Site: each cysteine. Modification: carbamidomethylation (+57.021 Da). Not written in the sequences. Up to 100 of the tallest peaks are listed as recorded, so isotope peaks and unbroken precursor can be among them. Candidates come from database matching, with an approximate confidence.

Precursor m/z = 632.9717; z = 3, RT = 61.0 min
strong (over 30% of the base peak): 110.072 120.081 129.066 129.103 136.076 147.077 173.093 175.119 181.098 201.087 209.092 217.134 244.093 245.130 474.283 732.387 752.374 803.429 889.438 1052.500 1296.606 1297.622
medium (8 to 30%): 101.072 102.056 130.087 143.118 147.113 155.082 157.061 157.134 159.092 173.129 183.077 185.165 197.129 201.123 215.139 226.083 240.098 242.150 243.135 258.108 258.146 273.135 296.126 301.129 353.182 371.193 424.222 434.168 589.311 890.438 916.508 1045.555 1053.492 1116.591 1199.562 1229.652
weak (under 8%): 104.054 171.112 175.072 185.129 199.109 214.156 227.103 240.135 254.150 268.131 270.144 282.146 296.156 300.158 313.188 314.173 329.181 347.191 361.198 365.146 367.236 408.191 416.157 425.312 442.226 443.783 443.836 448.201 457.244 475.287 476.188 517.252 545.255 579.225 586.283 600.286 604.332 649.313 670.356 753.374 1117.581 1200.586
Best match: EPSSSIPFYHYDIWR
ID confidence: 99%
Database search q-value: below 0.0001
Protein: Lipoprotein (HMPREF9195_00441, A0AA87TFQ0)
Residues: 188-202
Measured neutral mass: 1895.893 Da
Ion assignments:
* 175.12 = y1
* 361.20 = y2
* 474.28 = y3
* 589.31 = y4
* 752.37 = y5
* 889.44 = y6
* 1052.50 = y7
* 1199.56 = y8
* 600.29 = y8^2
* 227.10 = b2
* 209.09 = b2-H2O
* 296.13 = b3-H2O
* 102.06 = a1
* 199.11 = a2
* 408.19 = int. PFY
* 416.16 = int. HYD
* 448.20 = int. FYH
* 545.26 = int. PFYH
* 579.23 = int. YHYD
* 110.07 = imm H
* 120.08 = imm F
* 136.08 = imm Y
* 159.09 = imm W
* 753.37 = y5+i
* 890.44 = y6+i
Probable co-eluting peptide: EAVIEQLAEIAGAEKAEK, charge 3, m/z 633.68; its peaks: y1 147.11, b2 201.09, b3 300.16, y3 347.19, y4 475.29, y5 604.33, y7 732.39, y8 803.43, y9 916.51, y10 1045.56, y11 1116.59

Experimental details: Sample conditions: material: cell pellet. Peptides were produced with trypsin as the protease. The peptides were measured on Q Exactive.